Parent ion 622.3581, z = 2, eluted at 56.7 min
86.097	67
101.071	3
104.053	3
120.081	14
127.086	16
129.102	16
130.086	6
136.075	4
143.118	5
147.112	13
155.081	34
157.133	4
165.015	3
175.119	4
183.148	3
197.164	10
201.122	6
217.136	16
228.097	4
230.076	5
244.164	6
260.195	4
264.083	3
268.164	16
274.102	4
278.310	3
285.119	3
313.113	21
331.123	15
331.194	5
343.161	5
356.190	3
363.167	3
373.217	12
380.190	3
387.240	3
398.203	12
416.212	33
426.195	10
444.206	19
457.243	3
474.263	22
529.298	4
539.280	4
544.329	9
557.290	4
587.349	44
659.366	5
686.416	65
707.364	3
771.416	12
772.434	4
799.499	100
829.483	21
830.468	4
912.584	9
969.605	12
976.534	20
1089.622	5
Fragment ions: y1 (147.112); y2 (244.164); y3 (331.194); y6 (659.366); y8 (829.483); y9 (976.534); y10 (1089.622); b2 (155.081); b3 (268.164); y1-18 (129.102); y1-17 (130.086); a2 (127.086); QSIS internal (416.212); L/I immonium (86.097); Q immonium (101.071); F immonium (120.081)
Sequence: GPLFGLQSISPK
Estimated confidence: 0.99
PTMs: none
Molecular formula: C58H94N14O16
Calculated mass: 1242.6972 Da
Bonds covered: 7 of 11
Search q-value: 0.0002
From protein: Protein FMP27, mitochondrial (FMP27, Q06179)
Protein positions: 1662-1673
Residues the ladder does not order: G1-P2, G5-L6, Q7-I9

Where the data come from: Derived from Saccharomyces cerevisiae. The study tests whether N-terminal acetyltransferases NatA, NatB and NatC bind translating ribosomes that make specific sets of proteins, especially mitochondrial precursors for NatC. Protein A-tagged catalytic subunits (Ard1p, Nat3p, Mak3p) were immunoprecipitated by selective translating ribosome affinity purification, with an untagged strain as control. Co-purified proteins were identified by label-free LC-MS/MS in two independent experiments. Experimental condition: strain: BY4741; material: cells; genotype: NAT3-protein A tagged; treatment: bait Nat3p (NatB); extract: IgG affinity purification of translating ribosomes (sel-TRAP). The digestion used trypsin. How were the spectra acquired? On Q Exactive, using HCD.